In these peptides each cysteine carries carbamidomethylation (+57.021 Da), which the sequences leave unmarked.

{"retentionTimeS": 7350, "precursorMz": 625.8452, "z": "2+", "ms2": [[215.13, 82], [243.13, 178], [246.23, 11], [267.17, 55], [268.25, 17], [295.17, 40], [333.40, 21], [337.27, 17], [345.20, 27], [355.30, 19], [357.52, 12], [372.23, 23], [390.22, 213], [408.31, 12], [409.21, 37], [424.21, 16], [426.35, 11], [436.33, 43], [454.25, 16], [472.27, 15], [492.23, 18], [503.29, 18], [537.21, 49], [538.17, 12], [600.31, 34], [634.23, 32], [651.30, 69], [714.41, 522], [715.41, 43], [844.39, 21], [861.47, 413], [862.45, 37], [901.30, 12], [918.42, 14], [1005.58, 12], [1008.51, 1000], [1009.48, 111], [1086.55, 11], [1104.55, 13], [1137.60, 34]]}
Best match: LEFFNPLGSVK
P(correct): 0.99
Modified residues: none; Molecular formula: C60H91N13O16; Explained intensity: 86%; Order not fixed by the main ion series: P6-G8, S9-V10
Ions assigned: a2 215.13, b2 243.13, y3 333.40, b3 or y4 390.22, b4 537.21, b4 M+1 538.17, y6 600.31, b5-NH3 634.23, b5 651.30, y7 714.41, y7 M+1 715.41, y8 861.47, y8 M+1 862.45, b8 918.42, y9 1008.51, y9 M+1 1009.48, b10-H2O 1086.55, b10 1104.55, y10 1137.60

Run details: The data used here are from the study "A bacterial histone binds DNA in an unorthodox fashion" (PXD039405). Conditions of this sample: organism: Bdellovibrio bacteriovorus; material: cells; extract: sucrose gradient top fraction (soluble cytosolic proteins); method: LTQ Orbitrap Velos, CID, 120 min stepped gradient. Enzymatic digestion was performed using trypsin. Peptides were fragmented with CID. MS2 resolution: low (0.5 m/z tolerance).